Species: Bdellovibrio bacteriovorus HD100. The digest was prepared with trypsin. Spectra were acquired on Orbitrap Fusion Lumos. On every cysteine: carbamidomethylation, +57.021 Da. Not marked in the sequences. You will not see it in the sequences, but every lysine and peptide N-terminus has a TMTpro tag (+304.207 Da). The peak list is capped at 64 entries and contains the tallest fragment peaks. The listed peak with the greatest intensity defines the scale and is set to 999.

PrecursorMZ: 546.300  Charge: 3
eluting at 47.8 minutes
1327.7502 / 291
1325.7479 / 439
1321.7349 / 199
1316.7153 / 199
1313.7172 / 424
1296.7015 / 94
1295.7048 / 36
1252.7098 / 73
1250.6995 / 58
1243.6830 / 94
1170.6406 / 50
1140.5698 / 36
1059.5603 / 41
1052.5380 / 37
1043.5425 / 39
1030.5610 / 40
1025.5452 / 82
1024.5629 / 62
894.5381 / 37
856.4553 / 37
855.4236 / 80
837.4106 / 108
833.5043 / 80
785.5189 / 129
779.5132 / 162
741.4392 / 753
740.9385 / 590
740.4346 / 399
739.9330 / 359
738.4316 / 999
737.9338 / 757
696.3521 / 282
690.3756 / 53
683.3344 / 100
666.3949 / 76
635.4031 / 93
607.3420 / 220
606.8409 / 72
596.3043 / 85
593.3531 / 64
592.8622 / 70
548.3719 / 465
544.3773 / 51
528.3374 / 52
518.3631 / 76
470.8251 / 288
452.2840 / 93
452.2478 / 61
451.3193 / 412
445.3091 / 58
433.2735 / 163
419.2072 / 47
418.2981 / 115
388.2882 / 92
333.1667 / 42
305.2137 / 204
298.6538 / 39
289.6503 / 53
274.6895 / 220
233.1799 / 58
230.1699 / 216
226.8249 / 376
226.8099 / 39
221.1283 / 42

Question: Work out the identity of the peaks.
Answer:
451.32 → y1
548.37 → y2
274.69 → y2++
635.40 → y3
452.25 → b1
596.30 → b3
683.33 → b4
855.42 → b6
1024.56 → y7-NH3
690.38 → b5-CH4SO
837.41 → b6-H2O
305.21 → cleaved tag

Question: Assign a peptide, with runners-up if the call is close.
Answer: M[+15.9949]SGSATFSPK
Conf.: 99%
Alternative assignments: none

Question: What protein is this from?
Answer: Protein-tyrosine phosphatase 2 (Bd1204, Q6MNP0), residues 70 to 79.